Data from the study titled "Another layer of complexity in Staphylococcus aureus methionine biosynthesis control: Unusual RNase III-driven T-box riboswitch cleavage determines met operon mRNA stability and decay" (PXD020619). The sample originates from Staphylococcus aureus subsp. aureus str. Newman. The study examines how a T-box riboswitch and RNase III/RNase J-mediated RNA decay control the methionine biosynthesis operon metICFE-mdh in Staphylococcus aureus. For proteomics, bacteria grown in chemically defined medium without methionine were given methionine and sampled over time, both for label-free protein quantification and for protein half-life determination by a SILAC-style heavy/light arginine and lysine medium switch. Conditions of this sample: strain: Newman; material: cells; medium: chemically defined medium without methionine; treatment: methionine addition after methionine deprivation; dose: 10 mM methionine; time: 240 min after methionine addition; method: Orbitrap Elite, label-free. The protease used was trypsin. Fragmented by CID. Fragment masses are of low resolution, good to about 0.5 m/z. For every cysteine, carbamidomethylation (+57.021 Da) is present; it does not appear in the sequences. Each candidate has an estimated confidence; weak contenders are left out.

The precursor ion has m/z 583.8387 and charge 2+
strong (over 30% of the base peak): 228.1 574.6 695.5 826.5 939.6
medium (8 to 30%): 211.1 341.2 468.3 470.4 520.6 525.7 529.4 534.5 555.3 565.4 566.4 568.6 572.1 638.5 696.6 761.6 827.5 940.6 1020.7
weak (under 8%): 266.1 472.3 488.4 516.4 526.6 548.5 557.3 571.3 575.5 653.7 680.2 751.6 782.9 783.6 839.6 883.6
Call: VQIMGGIAIHK
Confidence in the match: 0.99
Monoisotopic mass: 1165.6641 Da | Error: -1.1 ppm | Cleavages seen: 8 of 10 | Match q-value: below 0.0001 | Residues the ladder does not order: G6-I7, A8-I9
Ions assigned:
m/z 468.3: y4
m/z 638.5: y6
m/z 695.5: y7
m/z 826.5: y8
m/z 939.6: y9
m/z 470.4: y9 2+
m/z 534.5: y10 2+
m/z 228.1: b2
m/z 341.2: b3
m/z 472.3: b4
m/z 529.4: b5
m/z 883.6: b9
m/z 1020.7: b10
m/z 266.1: y2-H2O
m/z 211.1: b2-NH3
m/z 574.6: precursor-H2O 2+
m/z 696.6: y7 iso1
m/z 827.5: y8 iso1
m/z 940.6: y9 iso1